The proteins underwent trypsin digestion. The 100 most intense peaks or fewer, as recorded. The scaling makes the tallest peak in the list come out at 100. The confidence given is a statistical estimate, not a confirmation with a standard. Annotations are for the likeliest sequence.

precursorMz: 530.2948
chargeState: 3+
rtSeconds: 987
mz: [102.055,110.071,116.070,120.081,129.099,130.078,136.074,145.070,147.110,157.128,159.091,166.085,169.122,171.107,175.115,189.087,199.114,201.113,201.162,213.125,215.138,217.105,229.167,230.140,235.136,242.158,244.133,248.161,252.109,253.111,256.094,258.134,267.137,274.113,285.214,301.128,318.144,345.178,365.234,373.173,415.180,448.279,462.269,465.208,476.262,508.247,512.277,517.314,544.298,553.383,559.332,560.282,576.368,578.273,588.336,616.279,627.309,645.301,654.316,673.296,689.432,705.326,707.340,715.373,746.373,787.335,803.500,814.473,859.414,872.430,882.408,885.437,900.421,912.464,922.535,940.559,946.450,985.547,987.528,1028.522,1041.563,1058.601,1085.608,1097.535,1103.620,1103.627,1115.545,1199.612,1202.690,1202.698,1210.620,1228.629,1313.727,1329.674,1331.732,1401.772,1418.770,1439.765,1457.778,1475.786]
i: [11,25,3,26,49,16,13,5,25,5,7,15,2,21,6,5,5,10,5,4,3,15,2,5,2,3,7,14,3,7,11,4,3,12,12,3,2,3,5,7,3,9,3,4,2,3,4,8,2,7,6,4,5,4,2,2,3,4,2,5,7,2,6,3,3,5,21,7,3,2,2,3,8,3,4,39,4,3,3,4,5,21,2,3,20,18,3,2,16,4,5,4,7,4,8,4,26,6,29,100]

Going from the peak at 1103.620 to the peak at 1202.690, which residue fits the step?
Observed 99.070, residue mass 99.068, matched to valine (V).

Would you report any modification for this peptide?
No, nothing to report.

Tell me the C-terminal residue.
Lysine, K.

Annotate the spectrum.
imm E (102.055), imm H (110.071), y2-NH3 2+ (116.070), imm Y (136.074), int. LT (215.138), y2 (248.161), int. HN (252.109), int. YH (301.128), int. GSEV (373.173), y4 (448.279), y8-NH3 2+ (462.269), y5 (576.368), y7 (803.500), a8 (872.430), b8-H2O (882.408), b8 (900.421), y8 (940.559), y9-H2O (1085.608), y9 (1103.620), y10 (1202.690), b11-H2O (1210.620), b11 (1228.629), y11-H2O (1313.727), y11 (1331.732), y12 (1418.770), y13-H2O (1457.778), y13 (1475.786)

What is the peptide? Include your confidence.
IGSEVYHNLKSLTK, 99%

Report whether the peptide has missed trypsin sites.
The sequence shows 1: after K10.

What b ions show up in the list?
b8 and b11.